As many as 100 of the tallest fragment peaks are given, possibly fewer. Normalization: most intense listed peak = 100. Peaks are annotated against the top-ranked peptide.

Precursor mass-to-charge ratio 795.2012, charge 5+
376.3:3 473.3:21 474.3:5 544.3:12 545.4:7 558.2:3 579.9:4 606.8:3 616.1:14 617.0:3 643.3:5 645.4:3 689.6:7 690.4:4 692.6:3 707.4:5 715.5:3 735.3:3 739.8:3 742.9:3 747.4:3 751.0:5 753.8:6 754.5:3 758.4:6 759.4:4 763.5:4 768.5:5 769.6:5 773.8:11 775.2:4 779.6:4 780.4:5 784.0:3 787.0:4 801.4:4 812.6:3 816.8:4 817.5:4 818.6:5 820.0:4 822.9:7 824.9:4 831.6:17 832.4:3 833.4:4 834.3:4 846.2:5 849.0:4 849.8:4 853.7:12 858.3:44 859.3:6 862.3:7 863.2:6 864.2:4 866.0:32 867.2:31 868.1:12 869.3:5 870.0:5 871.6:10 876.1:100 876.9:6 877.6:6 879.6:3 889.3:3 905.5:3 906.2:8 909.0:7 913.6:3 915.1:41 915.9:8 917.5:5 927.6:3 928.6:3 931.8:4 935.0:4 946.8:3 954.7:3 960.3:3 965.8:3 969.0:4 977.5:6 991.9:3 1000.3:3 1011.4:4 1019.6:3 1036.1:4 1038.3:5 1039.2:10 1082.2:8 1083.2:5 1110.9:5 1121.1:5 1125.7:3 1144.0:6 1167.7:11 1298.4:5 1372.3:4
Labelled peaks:
376.3 → y1 +K[+229.1629]
473.3 → y2 +P
544.3 → y3 +A
616.1 → y10(2+)
831.6 → b11(2+)
1082.2 → b16(2+)
474.3 → y2 13C
Leading candidate: [+229.1629]-DAPWTSNSSEK[+229.1629]APDMSSSEEFPSFGAQVAPK[+229.1629]
Confidence: probable
Could also be: none
Molecular formula: C166[13C]12H270N39[15N]3O58S
Error: +4.8 ppm
Matched intensity: 11%
Backbone bonds with an ion: 6 of 30
From protein: Vigilin (Hdlbp, Q8VDJ3)
Protein positions: 1230-1260
Organism: Mus musculus
Measured neutral mass: 3970.970 Da
Stretches of unproven order: D1-K11, A12-S16, S17-F21, P22-V28

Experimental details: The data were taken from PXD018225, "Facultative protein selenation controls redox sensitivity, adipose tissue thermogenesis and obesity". Organism of origin: Mus musculus. The proteins had been digested by trypsin. Tandem mass spectra were obtained on LTQ Orbitrap Velos by means of CID fragmentation. MS2 resolution: low (0.5 m/z tolerance).